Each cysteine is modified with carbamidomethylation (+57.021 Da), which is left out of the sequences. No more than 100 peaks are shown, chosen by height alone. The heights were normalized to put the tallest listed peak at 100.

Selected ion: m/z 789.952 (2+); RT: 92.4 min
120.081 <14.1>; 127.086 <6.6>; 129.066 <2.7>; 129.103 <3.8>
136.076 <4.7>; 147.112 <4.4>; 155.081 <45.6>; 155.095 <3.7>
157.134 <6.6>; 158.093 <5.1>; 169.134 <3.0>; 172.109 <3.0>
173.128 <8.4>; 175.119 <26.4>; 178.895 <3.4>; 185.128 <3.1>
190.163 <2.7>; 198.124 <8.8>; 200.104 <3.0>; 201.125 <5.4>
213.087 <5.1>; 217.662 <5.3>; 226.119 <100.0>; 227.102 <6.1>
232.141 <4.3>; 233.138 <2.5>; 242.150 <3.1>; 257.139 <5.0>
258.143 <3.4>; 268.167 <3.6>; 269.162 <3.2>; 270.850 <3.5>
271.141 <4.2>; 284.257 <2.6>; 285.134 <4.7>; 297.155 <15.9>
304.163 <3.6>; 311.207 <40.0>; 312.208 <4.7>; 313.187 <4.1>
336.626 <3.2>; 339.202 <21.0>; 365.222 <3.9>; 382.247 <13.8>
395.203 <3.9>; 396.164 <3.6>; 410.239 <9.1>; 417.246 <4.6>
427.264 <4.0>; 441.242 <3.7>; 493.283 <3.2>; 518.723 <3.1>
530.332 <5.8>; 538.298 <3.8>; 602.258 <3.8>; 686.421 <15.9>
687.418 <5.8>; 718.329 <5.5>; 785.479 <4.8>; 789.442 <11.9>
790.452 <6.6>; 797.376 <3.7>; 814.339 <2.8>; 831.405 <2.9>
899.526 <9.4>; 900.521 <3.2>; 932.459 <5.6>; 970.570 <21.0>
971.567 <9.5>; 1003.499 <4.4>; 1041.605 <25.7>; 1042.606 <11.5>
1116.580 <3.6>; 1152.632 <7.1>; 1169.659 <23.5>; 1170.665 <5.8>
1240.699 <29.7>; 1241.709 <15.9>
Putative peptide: PGAIAQAANVGVIIER
Assignment confidence: confident, 99%
Elemental formula: C69H119N21O21
Explained intensity: 71%
Bonds covered: 12 of 15
Source protein: 7,8-dihydroneopterin aldolase (folB, B4EW51)
Species: Proteus mirabilis
Order not fixed by the main ion series: P1-G2, N9-V10, G11-V12
Peak identities: 175.119 = y1; 304.163 = y2; 417.246 = y3; 530.332 = y4; 686.421 = y6; 899.526 = y8; 970.570 = y9; 1041.605 = y10; 1169.659 = y11; 1240.699 = y12; 155.081 = b2; 226.119 = b3; 339.202 = b4; 410.239 = b5; 538.298 = b6; 158.093 = y1-NH3; 1152.632 = y11-NH3; 127.086 = a2; 198.124 = a3; 311.207 = a4; 382.247 = a5; 129.066 = int. GA; 157.134 = int. AI-CO; 172.109 = int. AQ-CO; 185.128 = int. AI; 200.104 = int. AQ; 242.150 = int. GAI; 271.141 = int. AQA; 313.187 = int. IAQ; 312.208 = a4 iso1; 900.521 = y8 iso1; 971.567 = y9 iso1; 1042.606 = y10 iso1; 1170.665 = y11 iso1; 1241.709 = y12 iso1

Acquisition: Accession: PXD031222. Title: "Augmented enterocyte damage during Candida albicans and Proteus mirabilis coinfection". Species in the dataset: Candida albicans and Proteus mirabilis HI4320. Sample conditions: strain: HI4320; medium: KBM cell culture medium; treatment: none (unconditioned medium); time: 5 h. Proteolysis was carried out with trypsin. Spectrometer: Q Exactive HF.